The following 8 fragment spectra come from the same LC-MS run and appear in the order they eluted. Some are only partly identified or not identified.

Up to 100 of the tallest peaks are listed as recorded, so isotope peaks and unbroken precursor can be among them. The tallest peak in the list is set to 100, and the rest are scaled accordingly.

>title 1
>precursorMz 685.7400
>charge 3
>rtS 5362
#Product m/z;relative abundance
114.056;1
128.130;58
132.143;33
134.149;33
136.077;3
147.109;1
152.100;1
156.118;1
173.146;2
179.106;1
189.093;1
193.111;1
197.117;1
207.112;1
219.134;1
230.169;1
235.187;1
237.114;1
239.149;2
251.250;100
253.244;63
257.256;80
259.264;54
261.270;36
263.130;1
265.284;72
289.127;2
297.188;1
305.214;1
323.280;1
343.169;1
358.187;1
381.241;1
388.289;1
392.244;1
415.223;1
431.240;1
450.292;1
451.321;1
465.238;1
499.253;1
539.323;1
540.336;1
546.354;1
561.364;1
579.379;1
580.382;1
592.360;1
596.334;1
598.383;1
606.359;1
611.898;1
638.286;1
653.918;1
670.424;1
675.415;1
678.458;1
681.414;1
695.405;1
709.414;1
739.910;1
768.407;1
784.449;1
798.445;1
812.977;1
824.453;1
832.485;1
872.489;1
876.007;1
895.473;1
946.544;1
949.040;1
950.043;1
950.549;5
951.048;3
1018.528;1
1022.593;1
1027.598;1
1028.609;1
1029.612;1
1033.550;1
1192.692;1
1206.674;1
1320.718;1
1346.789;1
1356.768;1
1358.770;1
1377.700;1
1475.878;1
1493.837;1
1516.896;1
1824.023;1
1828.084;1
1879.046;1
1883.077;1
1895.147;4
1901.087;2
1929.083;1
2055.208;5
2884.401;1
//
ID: [TMTpro]-SFGLYGK[TMTpro]DQK[TMTpro]
ID confidence: probable
Modifications: a TMTpro tag on the N-terminus, a TMTpro tag on K7 and a TMTpro tag on K10 | Cleavages seen: 8 of 9 | Order not shown by the fragments: G6-K7
Annotation: 128.130 is reporter, 132.143 is reporter, 134.149 is reporter, 2055.208 is p, 136.077 is imm(Y), 709.414 is b4, 451.321 is y1, 681.414 is b7 2+, 392.244 is b1, 596.334 is b3, 539.323 is b2, 579.379 is y2, 305.214 is whole tag, 592.360 is y5 2+, 561.364 is y2-H2O, 832.485 is y9 2+, 872.489 is b5, 1516.896 is y8, 580.382 is y2 iso1, 1346.789 is y6

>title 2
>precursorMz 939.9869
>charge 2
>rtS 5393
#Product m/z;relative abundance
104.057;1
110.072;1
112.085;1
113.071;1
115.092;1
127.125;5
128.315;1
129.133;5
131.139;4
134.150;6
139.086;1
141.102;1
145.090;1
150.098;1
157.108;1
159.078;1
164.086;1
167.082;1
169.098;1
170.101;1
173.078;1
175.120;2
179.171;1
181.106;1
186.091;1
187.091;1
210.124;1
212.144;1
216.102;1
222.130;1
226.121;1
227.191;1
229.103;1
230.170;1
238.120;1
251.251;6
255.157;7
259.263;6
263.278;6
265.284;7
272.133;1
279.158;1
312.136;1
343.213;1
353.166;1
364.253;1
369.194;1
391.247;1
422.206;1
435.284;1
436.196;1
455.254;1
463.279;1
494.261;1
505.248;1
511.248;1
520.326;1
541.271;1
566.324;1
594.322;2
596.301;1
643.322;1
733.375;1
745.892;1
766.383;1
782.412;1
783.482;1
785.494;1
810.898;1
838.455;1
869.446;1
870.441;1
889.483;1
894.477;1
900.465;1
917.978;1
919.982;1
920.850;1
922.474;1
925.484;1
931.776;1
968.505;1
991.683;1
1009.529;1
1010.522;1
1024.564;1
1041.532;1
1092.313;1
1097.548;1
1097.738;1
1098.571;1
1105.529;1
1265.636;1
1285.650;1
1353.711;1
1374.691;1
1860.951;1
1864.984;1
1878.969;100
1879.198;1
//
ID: [TMTpro]-SAMPFTASPAPSSAPR
ID confidence: possible
Annotation: 1878.969 is p, 134.150 is reporter, 127.125 is reporter, 129.133 is reporter, 131.139 is reporter, 594.322 is b3, 175.120 is y1, 1285.650 is y13, 782.412 is y8, 869.446 is y9, 463.279 is b2, 1265.636 is b10, 1010.522 is b7, 343.213 is y3, 643.322 is y13 2+, 1097.548 is b8, 838.455 is b5, 1041.532 is y11, 364.253 is a1, 435.284 is a2, 566.324 is a3, 157.108 is y1-H2O, 922.474 is y10-H2O

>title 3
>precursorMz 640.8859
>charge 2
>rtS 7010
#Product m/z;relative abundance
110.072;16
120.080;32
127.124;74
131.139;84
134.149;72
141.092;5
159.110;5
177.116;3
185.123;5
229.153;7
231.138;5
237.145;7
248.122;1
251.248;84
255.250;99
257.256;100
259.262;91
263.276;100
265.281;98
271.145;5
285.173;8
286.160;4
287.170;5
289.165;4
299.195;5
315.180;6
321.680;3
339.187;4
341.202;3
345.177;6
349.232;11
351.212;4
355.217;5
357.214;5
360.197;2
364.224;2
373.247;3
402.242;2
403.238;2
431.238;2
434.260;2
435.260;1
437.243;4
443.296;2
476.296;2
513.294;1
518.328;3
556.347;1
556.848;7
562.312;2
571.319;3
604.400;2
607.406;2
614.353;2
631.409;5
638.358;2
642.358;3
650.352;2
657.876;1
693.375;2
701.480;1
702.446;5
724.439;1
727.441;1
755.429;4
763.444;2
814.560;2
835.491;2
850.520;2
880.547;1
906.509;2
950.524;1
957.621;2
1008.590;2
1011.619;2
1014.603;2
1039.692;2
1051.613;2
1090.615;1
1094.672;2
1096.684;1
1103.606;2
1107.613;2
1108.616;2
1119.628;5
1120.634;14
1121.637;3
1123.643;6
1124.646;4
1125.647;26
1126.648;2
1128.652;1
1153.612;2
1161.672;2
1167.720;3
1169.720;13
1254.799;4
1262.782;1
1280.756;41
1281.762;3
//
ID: [TMTpro]-AAALAFLGSR
ID confidence: probable
Modifications: a TMTpro tag on the N-terminus | Cleavages seen: 3 of 9 | Order not shown by the fragments: A1-A3, F6-R10
Annotation: 131.139 is reporter, 127.124 is reporter, 134.149 is reporter, 1280.756 is p, 120.080 is imm(F), 631.409 is b4, 702.446 is b5, 518.328 is b3, 1281.762 is p iso1, 763.444 is y7

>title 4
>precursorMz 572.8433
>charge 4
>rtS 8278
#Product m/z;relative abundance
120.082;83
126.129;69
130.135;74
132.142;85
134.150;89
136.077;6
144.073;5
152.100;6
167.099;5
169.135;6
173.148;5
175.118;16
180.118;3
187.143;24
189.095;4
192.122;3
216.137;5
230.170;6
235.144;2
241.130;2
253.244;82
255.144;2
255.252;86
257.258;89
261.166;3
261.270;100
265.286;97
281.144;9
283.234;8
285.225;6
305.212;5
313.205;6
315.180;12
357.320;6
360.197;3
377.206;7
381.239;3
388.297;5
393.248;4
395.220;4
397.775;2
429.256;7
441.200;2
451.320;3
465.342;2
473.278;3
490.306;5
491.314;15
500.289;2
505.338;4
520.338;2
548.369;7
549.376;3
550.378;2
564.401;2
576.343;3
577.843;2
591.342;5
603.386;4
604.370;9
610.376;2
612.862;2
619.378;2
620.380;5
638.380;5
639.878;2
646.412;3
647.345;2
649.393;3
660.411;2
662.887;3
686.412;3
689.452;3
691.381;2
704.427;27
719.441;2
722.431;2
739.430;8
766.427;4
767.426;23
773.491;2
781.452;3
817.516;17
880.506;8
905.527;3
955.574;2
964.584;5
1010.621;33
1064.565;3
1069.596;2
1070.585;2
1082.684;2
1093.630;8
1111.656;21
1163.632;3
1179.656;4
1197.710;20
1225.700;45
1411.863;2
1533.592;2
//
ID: [TMTpro]-K[TMTpro]GTDTNVFITILTTR
ID confidence: confident
Modifications: a TMTpro tag on the N-terminus and a TMTpro tag on K1 | Cleavages seen: 10 of 14 | Order not shown by the fragments: K1-G2, T3-D4, L12-T14
Annotation: 134.150 is reporter, 132.142 is reporter, 120.082 is imm(F), 130.135 is reporter, 126.129 is reporter, 1225.700 is b6, 1010.621 is b4, 704.427 is y6, 767.426 is y14-H2O 2+, 1111.656 is b5, 1197.710 is a6, 817.516 is y7, 175.118 is y1, 1093.630 is b5-H2O, 964.584 is y8, 490.306 is y4, 603.386 is y5, 686.412 is y6-H2O, 662.887 is b7 2+, 473.278 is y4-NH3, 397.775 is b2 2+, 639.878 is y11 2+

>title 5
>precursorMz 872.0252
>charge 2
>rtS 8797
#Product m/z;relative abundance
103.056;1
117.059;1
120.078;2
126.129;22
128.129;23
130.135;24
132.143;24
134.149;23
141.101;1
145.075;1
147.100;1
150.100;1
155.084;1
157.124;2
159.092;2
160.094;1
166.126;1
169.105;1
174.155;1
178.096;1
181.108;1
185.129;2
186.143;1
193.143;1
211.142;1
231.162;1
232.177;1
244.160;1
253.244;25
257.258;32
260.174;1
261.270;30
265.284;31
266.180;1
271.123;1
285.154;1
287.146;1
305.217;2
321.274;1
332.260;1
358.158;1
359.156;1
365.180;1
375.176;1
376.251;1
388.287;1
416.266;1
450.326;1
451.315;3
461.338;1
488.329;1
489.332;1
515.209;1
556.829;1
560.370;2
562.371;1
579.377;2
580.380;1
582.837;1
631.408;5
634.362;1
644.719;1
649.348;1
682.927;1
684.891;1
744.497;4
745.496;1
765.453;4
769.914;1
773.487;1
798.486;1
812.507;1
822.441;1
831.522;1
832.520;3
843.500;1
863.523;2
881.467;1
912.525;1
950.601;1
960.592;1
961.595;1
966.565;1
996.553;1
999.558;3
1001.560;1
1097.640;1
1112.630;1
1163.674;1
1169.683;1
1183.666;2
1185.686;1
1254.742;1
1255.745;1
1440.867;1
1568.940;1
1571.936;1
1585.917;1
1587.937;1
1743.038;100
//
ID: [TMTpro]-AIAALSFWQK[TMTpro]
ID confidence: probable
Modifications: a TMTpro tag on the N-terminus and a TMTpro tag on K10 | Cleavages seen: 8 of 9 | Protein match: TraB domain containing (Trabd, G3I2V0) | Organism: Cricetulus griseus | Order not shown by the fragments: I2-A3
Annotation: 1743.038 is p, 130.135 is reporter, 132.143 is reporter, 128.129 is reporter, 134.149 is reporter, 126.129 is reporter, 631.408 is b4, 744.497 is b5, 765.453 is y3, 451.315 is y1, 999.558 is y5, 159.092 is imm(W), 579.377 is y2, 120.078 is imm(F), 560.370 is b3, 863.523 is p-NH3 2+, 1183.666 is y7, 912.525 is y4, 745.496 is b5 iso1, 376.251 is b1, 580.380 is y2 iso1, 831.522 is b6, 960.592 is b7-H2O, 961.595 is b7-H2O iso1, 1112.630 is y6, 556.829 is y6 2+, 461.338 is a2, 160.094 is imm(W) iso1

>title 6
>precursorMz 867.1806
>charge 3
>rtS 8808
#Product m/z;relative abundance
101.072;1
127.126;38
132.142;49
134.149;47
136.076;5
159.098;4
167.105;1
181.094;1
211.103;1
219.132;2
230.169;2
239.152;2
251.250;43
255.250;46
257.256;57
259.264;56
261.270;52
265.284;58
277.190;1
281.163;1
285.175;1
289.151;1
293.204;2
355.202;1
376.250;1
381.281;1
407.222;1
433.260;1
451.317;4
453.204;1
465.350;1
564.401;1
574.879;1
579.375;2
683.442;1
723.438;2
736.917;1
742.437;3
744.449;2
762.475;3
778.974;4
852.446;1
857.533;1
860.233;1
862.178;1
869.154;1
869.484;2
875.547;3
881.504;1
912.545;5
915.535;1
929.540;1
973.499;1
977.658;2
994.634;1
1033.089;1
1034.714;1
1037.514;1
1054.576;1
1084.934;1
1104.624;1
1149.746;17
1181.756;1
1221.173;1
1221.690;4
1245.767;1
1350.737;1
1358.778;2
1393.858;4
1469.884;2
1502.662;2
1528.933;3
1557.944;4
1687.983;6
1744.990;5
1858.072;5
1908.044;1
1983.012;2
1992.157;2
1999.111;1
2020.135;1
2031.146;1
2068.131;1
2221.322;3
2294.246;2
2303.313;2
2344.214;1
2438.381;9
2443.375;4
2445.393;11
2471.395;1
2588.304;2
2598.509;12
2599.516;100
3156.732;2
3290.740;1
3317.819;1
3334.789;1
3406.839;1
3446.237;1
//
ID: [TMTpro]-ALLK[TMTpro]DPFYMGLYQK[TMTpro]
ID confidence: probable
Modifications: a TMTpro tag on the N-terminus, a TMTpro tag on K4 and a TMTpro tag on K14 | Cleavages seen: 10 of 13 | Protein match: Malic enzyme (Me2, A0A9J7FCB0) | Organism: Cricetulus griseus | Order not shown by the fragments: L2-K4, P6-F7
Annotation: 2599.516 is p, 132.142 is reporter, 134.149 is reporter, 127.126 is reporter, 1149.746 is b5, 1687.983 is b9, 1858.072 is b11, 1744.990 is b10, 136.076 is imm(Y), 912.545 is y5, 1393.858 is b7, 778.974 is b8 2+, 451.317 is y1, 742.437 is y3, 579.375 is y2, 1034.714 is b4, 376.250 is b1, 929.540 is b11 2+, 101.072 is imm(Q)

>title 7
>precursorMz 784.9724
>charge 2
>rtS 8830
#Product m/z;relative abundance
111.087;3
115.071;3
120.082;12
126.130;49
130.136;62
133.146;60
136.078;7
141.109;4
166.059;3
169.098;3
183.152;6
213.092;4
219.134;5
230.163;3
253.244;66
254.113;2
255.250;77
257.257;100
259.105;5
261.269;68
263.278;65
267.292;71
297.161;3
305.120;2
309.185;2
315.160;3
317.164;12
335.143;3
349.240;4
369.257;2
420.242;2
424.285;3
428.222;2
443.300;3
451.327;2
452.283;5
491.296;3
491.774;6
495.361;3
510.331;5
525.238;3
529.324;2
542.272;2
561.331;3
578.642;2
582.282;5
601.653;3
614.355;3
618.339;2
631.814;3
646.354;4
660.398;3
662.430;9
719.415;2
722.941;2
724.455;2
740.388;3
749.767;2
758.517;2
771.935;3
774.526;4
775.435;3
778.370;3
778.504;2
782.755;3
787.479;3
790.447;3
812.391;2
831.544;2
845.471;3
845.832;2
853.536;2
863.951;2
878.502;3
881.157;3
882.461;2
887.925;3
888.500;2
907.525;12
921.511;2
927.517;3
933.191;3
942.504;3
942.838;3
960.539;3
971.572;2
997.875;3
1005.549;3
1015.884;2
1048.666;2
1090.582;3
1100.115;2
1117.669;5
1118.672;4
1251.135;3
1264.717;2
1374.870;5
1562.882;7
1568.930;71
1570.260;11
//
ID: [TMTpro]-FPLPDMLK[TMTpro]
ID confidence: likely
Annotation: 130.136 is reporter, 133.146 is reporter, 126.130 is reporter, 120.082 is imm(F), 907.525 is y5, 662.430 is b3, 452.283 is b1, 1117.669 is y7, 1118.672 is y7 iso1, 1005.549 is b6, 424.285 is a1, 451.327 is y1

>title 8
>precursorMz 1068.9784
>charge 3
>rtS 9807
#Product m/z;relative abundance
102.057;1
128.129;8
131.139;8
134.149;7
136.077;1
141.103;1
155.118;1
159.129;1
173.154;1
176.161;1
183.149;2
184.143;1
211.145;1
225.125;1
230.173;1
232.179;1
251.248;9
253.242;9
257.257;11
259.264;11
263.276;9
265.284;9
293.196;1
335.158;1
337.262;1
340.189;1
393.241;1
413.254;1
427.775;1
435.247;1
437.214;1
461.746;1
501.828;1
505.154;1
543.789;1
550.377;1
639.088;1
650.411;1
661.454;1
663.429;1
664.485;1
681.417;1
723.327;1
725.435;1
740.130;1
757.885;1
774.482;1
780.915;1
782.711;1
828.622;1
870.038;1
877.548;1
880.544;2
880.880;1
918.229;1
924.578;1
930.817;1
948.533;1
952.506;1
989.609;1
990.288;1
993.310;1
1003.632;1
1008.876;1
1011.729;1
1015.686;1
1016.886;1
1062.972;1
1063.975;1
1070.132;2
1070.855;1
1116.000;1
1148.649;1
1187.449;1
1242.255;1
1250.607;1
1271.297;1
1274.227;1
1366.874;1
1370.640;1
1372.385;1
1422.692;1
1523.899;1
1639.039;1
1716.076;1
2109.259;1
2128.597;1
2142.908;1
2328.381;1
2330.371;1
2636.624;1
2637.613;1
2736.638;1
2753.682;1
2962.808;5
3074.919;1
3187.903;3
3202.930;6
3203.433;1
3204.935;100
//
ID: [Acetyl]-SLPLNPK[TMTpro]PFLNGLTGK[TMTpro]PVMVK[TMTpro]
ID confidence: possible
Lower-ranked matches: [TMTpro]-EVHK[TMTpro]MVVDSAYEVIK[TMTpro]LK[TMTpro], unlikely
More than one peptide fits the precursor and some of the fragments.
Annotation (top candidate): 3204.935 is p, 128.129 is reporter, 131.139 is reporter, 134.149 is reporter, 2962.808 is y19, 2328.381 is b16, 2109.259 is y14, 1366.874 is y7, 225.125 is b2-H2O, 877.548 is y5, 2736.638 is b20-H2O, 948.533 is b15 2+, 1062.972 is p-H2O 3+, 340.189 is b3, 681.417 is y3, 1271.297 is y15 2+, 924.578 is y12-NH3 2+

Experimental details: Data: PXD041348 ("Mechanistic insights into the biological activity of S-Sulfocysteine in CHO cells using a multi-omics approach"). The sample analysed here came from Cricetulus griseus. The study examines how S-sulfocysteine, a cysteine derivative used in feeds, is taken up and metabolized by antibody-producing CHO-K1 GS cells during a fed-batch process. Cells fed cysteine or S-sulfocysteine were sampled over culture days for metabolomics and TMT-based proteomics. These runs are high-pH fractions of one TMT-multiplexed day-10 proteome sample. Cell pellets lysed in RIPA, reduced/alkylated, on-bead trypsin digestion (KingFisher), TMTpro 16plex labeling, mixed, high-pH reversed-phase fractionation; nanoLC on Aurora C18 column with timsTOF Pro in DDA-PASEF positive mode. Experimental condition: run type: fraction series; strain: CHO-K1 GS; material: cells; extract: tryptic peptides, high pH reversed-phase fraction; fraction: fraction 4. For digestion, trypsin was used. Measured on timsTOF Pro.